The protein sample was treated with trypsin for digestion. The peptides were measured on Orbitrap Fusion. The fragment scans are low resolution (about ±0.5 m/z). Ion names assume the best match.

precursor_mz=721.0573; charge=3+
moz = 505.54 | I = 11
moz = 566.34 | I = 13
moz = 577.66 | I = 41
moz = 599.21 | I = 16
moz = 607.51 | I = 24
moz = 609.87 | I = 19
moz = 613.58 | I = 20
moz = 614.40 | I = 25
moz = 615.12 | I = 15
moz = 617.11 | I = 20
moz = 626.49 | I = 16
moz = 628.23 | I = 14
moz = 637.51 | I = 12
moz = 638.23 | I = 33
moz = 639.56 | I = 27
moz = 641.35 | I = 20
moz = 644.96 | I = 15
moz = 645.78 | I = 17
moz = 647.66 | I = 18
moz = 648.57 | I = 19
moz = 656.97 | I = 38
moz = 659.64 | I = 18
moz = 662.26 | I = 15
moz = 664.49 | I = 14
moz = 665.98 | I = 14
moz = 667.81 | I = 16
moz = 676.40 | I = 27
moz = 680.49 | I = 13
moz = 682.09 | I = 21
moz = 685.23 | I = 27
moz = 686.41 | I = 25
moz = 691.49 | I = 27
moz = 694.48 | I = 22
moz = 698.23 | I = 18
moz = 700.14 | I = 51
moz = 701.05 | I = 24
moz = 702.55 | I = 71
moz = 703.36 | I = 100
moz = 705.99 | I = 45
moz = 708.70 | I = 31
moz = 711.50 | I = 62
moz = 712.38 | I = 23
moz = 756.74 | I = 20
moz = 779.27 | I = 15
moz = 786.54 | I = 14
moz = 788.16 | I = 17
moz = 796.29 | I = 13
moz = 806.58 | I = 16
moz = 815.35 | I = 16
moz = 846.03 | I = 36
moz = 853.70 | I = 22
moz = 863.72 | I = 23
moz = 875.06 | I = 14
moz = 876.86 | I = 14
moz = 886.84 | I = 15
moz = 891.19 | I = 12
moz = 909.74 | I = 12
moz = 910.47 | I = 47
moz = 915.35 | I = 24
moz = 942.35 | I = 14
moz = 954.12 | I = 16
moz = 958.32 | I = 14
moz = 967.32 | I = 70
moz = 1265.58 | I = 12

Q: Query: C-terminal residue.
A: That is lysine (K).

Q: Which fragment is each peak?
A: 846.03 = y14²⁺, 910.47 = y15²⁺, 967.32 = y16²⁺, 685.23 = b6, 577.66 = b10²⁺, 676.40 = b12²⁺

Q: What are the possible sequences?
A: VELEVDHPPHVVWQIHVK
Probability: 99%